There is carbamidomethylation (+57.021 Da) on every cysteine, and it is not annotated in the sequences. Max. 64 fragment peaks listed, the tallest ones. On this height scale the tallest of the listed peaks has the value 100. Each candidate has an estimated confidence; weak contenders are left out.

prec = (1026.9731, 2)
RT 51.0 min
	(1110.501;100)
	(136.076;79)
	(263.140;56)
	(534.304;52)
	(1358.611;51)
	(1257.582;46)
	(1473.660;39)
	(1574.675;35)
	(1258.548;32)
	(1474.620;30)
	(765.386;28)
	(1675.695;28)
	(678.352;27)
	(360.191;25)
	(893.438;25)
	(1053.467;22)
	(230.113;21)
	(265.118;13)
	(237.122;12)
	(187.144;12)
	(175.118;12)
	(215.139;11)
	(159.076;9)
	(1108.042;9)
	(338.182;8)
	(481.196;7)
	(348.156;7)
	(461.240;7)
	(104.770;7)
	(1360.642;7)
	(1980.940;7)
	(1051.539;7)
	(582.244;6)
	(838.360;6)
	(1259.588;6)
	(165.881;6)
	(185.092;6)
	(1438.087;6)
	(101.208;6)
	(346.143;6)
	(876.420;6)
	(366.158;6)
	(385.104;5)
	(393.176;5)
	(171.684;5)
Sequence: LTYTTDTFGCQSGSPVYR
Match confidence: 0.99
Modifications: only the fixed ones; Formula: C89H133N23O31S; Calculated monoisotopic mass: 2051.9259 Da; Precursor mass error: +2.8 ppm; Share of listed intensity explained: 75%; Residues the ladder does not order: L1-T2, G13-S14, P15-V16
Fragment matches: y10 = 1110.50 | Y immonium = 136.08 | VY internal = 263.14 | y4 = 534.30 | y12 = 1358.61 | y11 = 1257.58 | y13 = 1473.66 | y14 = 1574.68 | y7 = 765.39 | y6 = 678.35 | b3-H2O = 360.19 | y8 = 893.44 | y9 = 1053.47 | TY internal = 265.12 | TY-CO internal = 237.12 | a2 = 187.14 | y1 = 175.12 | b2 = 215.14 | y2 = 338.18 | b4-H2O = 461.24 | y15++ = 838.36 | SP internal = 185.09 | y8-NH3 = 876.42

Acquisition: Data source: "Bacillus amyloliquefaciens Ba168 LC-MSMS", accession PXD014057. The biological source of the sample is Bacillus amyloliquefaciens. Sample details: strain: Ba168 (CGMCC 6462); material: culture supernatant proteins; medium: inorganic nitrogen medium (glucose, ammonium sulfate); time: 72 h; extract: ammonium sulfate precipitate, tryptic digest. The digesting enzyme was trypsin. The instrument used was Q Exactive.